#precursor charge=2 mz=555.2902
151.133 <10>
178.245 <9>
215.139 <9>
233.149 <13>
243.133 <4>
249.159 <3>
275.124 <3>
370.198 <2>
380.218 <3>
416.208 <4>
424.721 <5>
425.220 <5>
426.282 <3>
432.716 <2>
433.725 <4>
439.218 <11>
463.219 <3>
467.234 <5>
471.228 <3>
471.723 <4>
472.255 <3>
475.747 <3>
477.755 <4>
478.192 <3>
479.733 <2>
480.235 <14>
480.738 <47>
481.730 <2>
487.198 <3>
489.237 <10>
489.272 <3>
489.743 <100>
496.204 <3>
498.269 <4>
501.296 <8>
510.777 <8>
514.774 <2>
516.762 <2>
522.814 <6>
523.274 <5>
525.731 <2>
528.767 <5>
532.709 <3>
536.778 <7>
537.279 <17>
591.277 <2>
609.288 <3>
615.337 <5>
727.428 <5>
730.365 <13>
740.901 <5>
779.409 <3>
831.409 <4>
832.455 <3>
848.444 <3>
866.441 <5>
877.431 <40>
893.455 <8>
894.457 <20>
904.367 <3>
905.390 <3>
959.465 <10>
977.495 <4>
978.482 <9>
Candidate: HHLINDFTI
Confidence in the match: confident, 99%
Other contenders: none in contention
Modified residues: none; Formula: C51H76N14O14; Precursor mass error: -0.6 ppm; Share of listed intensity explained: 53%; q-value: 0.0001; From protein: C-terminal-binding protein 2 (CTBP2, P56545)
Ions assigned:
215.139: y2-H2O
233.149: y2
275.124: b2
370.198: b3-H2O
380.218: y3
439.218: b7++
477.755: y8-H2O++
478.192: int NDFT
480.738: b8-H2O++
489.743: b8++
501.296: b4
591.277: y5-H2O
609.288: y5
615.337: b5
730.365: b6
877.431: b7
978.482: b8

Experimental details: The analysed material came from Homo sapiens. Sample conditions: material: CD34-enriched hematopoietic progenitor cells from mobilized blood; clinical group: benign (no hematological malignancy); extract: HLA class I peptides (W6/32 immunoaffinity); method: nano-LC-MS/MS, Orbitrap Fusion Lumos, CID, positive. Keep in mind that nobody digested this sample with a protease before measuring it. Ions fragmented via CID.